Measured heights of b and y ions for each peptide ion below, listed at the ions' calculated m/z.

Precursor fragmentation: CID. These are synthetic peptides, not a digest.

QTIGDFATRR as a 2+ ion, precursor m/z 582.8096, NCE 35
325.690 / 0.75 y5(2+)
468.257 / 0.12 y8(2+)
515.246 / 0.25 b5
650.373 / 1.00 y5

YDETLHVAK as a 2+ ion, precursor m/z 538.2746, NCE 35
218.150 / 0.17 y2
279.098 / 0.61 b2
317.218 / 0.21 y3
334.708 / 0.05 y6(2+)
380.169 / 0.04 b6(2+)
399.229 / 0.31 y7(2+)
408.140 / 0.30 b3
429.703 / 0.02 b7(2+)
454.277 / 0.81 y4
456.743 / 0.36 y8(2+)
465.222 / 0.05 b8(2+)
509.188 / 0.14 b4
567.361 / 0.38 y5
622.272 / 0.06 b5
668.409 / 0.70 y6
759.331 / 0.19 b6
797.452 / 1.00 y7
858.399 / 0.24 b7
912.479 / 0.32 y8
929.436 / 0.28 b8

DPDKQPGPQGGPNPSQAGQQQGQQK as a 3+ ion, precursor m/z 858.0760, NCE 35
328.114 / 0.02 b3
341.164 / 0.01 b6(2+)
451.228 / 0.04 y8(2+)
456.209 / 0.19 b4
460.251 / 0.05 y4
539.252 / 0.01 b11(2+)
584.267 / 0.20 b5
588.310 / 0.04 y5
642.818 / 0.29 y12(2+)
644.799 / 0.05 b13(2+)
681.320 / 0.03 b6
693.326 / 0.01 b14(2+)
699.840 / 0.03 y13(2+)
716.369 / 0.05 y6
736.842 / 0.03 b15(2+)
738.342 / 0.05 b7
748.366 / 0.11 y14(2+)
776.877 / 0.13 y15(2+)
800.871 / 0.11 b16(2+)
805.388 / 0.22 y16(2+)
835.394 / 0.01 b8
836.390 / 0.15 b17(2+)
844.427 / 0.04 y7
901.449 / 0.17 y8
917.943 / 0.11 y18(2+)
928.930 / 0.02 b19(2+)
946.454 / 0.07 y19(2+)
963.453 / 0.07 b9
972.486 / 0.14 y9
992.959 / 0.05 b20(2+)
994.980 / 1.00 y20(2+)
1020.474 / 0.05 b10
1056.988 / 0.06 b21(2+)
1059.010 / 0.06 y21(2+)
1077.496 / 0.06 b11
1085.499 / 0.02 b22(2+)
1100.544 / 0.04 y10
1123.057 / 0.06 y22(2+)
1149.528 / 0.03 b23(2+)
1187.576 / 0.02 y11
1213.558 / 0.07 b24(2+)
1284.629 / 0.07 y12
1288.592 / 0.09 b13

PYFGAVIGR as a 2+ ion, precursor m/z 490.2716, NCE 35
175.119 / 0.02 y1
232.140 / 0.05 y2
261.123 / 0.37 b2
345.224 / 0.09 y3
408.192 / 0.15 b3
441.745 / 0.01 y8(2+)
444.293 / 0.12 y4
465.213 / 0.03 b4
515.330 / 0.08 y5
536.250 / 0.07 b5
572.352 / 0.40 y6
635.319 / 0.05 b6
719.420 / 1.00 y7
748.403 / 0.03 b7
882.483 / 0.10 y8

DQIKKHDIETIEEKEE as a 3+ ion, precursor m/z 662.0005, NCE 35
243.140 / 0.04 b4(2+)
244.093 / 0.44 b2
277.103 / 0.04 y2
357.177 / 0.09 b3
375.716 / 0.13 b6(2+)
388.687 / 0.04 y6(2+)
405.198 / 0.25 y3
433.230 / 0.29 b7(2+)
439.211 / 0.07 y7(2+)
485.272 / 0.01 b4
489.772 / 0.38 b8(2+)
503.732 / 0.07 y8(2+)
534.241 / 0.44 y4
554.293 / 0.76 b9(2+)
560.274 / 0.04 y9(2+)
604.817 / 0.82 b10(2+)
613.367 / 0.75 b5
617.788 / 0.69 y10(2+)
686.317 / 0.29 y11(2+)
725.880 / 0.97 b12(2+)
750.426 / 0.18 b6
776.367 / 0.35 y6
790.402 / 0.87 b13(2+)
814.412 / 0.32 y13(2+)
854.449 / 1.00 b14(2+)
865.453 / 0.25 b7
870.954 / 0.37 y14(2+)
877.415 / 0.57 y7
918.971 / 0.22 b15(2+)
978.537 / 0.12 b8
1006.458 / 0.43 y8
1107.579 / 0.06 b9
1119.542 / 0.18 y9
1208.627 / 0.01 b10
1234.568 / 0.06 y10
1321.711 / 0.03 b11
1371.627 / 0.03 y11

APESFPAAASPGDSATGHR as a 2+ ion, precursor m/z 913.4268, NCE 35
298.140 / 0.02 b3
385.172 / 0.05 b4
532.240 / 0.09 b5
541.284 / 0.01 y5
628.316 / 0.28 y6
629.293 / 0.08 b6
647.810 / 0.23 y14(2+)
700.330 / 0.04 b7
721.345 / 0.09 y15(2+)
743.343 / 0.03 y7
764.861 / 0.21 y16(2+)
771.367 / 0.08 b8
800.365 / 0.03 y8
826.371 / 0.03 b18(2+)
829.382 / 0.08 y17(2+)
842.404 / 0.12 b9
877.908 / 0.15 y18(2+)
897.417 / 0.37 y9
929.436 / 0.04 b10
984.449 / 0.44 y10
1055.486 / 0.29 y11
1126.524 / 0.14 y12
1197.561 / 0.06 y13
1198.537 / 0.15 b13
1294.613 / 1.00 y14
1356.607 / 0.04 b15
1441.682 / 0.03 y15
1528.714 / 0.02 y16
1651.735 / 0.04 b18
1657.756 / 0.01 y17